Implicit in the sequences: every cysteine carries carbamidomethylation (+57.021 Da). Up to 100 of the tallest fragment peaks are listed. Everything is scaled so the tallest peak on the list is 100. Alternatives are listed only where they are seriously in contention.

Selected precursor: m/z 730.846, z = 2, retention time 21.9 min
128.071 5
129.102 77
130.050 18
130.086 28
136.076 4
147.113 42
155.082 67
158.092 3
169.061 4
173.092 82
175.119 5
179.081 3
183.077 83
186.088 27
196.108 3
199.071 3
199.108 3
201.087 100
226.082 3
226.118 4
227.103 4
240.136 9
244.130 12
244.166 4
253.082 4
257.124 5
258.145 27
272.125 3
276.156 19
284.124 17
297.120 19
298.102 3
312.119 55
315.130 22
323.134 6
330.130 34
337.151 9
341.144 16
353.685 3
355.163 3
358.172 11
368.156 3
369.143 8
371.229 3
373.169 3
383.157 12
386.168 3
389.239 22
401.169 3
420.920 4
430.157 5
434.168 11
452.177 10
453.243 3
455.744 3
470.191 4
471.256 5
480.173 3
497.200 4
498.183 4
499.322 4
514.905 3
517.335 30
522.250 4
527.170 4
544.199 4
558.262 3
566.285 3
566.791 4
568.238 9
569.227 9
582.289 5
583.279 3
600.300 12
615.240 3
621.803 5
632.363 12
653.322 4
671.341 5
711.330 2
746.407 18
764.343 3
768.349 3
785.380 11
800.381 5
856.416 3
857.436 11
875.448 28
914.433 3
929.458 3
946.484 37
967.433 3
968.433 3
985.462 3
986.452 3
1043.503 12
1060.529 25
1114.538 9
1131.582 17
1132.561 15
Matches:
* EAEANAENDKLEK (near certain)
Share of listed intensity explained: 71%
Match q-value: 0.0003
From protein: Chaperone protein DnaK (dnaK, Q73Q16)
Protein's organism: Treponema denticola
Measured neutral mass: 1459.677 Da
Fragment annotation: 147.11 is y(1) | 276.16 is y(2) | 389.24 is y(3) | 517.34 is y(4) | 632.36 is y(5) | 746.41 is y(6) | 875.45 is y(7) | 946.48 is y(8) | 1060.53 is y(9) | 566.29 is y(10)²⁺ | 201.09 is b(2) | 330.13 is b(3) | 401.17 is b(4) | 129.10 is y(1)-H2O | 130.09 is y(1)-NH3 | 258.15 is y(2)-H2O | 371.23 is y(3)-H2O | 499.32 is y(4)-H2O | 857.44 is y(7)-H2O | 929.46 is y(8)-NH3 | 1043.50 is y(9)-NH3 | 522.25 is y(9)-NH3²⁺ | 1114.54 is y(10)-NH3 | 621.80 is y(11)-H2O²⁺ | 183.08 is b(2)-H2O | 312.12 is b(3)-H2O | 383.16 is b(4)-H2O | 497.20 is b(5)-H2O | 498.18 is b(5)-NH3 | 568.24 is b(6)-H2O | 569.23 is b(6)-NH3 | 173.09 is a(2) | 158.09 is AN-CO internal | 186.09 is AN internal | 244.13 is DK internal | 257.12 is ANA internal | 272.13 is AEA internal | 297.12 is EAN-H2O internal | 315.13 is EAN internal | 358.17 is NDK internal | 386.17 is AEAN internal | 430.16 is AEND internal | 471.26 is NDKL internal | 566.79 is y(10)²⁺+i

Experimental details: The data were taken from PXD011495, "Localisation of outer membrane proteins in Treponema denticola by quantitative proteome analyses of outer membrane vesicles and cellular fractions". The sample under study is from Treponema denticola ATCC 35405. Label-free proteomics of Treponema denticola outer membrane vesicles and cellular fractions to localise outer membrane proteins and lipoproteins. Whole cell samples are compared with other fractions across replicates. Proteolytic enzyme: trypsin. MS instrument: Q Exactive | fragmentation: HCD.